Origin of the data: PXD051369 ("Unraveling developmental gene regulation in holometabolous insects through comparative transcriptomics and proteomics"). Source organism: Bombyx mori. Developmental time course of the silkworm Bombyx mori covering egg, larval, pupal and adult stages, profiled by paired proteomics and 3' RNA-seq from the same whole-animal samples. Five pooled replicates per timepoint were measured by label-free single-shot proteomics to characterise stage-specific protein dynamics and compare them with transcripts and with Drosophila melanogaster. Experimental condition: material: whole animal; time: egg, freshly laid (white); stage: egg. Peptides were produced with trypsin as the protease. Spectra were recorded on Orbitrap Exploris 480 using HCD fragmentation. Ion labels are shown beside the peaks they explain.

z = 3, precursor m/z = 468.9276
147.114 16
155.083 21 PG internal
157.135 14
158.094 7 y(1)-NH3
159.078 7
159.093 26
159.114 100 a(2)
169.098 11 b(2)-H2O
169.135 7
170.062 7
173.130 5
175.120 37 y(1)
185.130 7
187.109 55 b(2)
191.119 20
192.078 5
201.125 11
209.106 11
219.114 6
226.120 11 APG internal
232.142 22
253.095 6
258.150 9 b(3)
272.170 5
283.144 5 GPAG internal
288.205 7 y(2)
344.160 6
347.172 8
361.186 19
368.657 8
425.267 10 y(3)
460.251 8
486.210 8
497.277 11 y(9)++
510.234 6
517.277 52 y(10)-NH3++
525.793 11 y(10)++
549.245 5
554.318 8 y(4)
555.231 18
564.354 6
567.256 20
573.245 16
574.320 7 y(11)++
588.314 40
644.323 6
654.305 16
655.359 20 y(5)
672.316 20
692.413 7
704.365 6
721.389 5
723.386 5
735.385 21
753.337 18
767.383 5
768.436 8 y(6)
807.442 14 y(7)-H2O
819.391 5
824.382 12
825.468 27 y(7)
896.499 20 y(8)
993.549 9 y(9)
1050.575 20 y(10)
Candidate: SVAPGPAGLTEHLR
Reliability: 0.99
Next best: none in contention
Formula: C61H101N19O19
Precursor mass error: +6.3 ppm
Bonds covered: 12 of 13
Observed mass: 1403.761 Da